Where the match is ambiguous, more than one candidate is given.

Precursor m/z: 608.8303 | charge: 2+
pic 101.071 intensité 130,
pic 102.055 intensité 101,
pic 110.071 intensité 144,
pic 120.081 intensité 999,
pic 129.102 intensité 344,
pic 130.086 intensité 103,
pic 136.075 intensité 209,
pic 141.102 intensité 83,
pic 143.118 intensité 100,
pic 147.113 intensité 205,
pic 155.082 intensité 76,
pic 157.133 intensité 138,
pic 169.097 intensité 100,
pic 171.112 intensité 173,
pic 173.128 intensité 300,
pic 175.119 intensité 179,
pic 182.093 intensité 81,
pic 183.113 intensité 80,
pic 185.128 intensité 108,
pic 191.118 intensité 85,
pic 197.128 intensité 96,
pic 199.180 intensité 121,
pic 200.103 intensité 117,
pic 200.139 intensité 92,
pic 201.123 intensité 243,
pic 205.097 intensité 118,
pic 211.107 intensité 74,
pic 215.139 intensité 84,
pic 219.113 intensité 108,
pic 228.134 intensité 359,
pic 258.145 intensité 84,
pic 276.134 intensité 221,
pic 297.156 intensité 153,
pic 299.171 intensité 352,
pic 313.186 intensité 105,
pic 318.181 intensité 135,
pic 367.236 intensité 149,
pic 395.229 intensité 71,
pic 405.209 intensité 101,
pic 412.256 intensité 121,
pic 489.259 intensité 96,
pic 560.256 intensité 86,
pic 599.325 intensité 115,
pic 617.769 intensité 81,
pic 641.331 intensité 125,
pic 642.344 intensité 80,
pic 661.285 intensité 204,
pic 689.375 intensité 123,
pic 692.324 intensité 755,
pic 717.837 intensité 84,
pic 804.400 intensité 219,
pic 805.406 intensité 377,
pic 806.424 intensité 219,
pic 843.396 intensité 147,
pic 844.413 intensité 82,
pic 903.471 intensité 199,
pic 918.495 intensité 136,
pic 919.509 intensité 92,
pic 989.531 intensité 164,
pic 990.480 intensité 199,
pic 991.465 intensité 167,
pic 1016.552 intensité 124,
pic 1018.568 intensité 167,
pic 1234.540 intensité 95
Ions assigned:
  147.113 y1
  692.324 y6
  805.406 y7
  918.495 y8
  989.531 y9
  228.134 b2
  299.171 b3
  412.256 b4
  129.102 y1-18
  130.086 y1-17
  258.145 y2-18
  405.209 y3-18
  211.107 b2-17
  395.229 b4-17
  200.139 a2
  102.055 immonium E
  120.081 immonium F
Plausible peptides:
1. LNALLPGDFEK (confidence 0.50)
2. LNALIPGDFEK (confidence 0.50)
I/L variants: identical fragment masses.

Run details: The digesting enzyme was trypsin. Spectra were recorded on Orbitrap Exploris 480 using HCD fragmentation.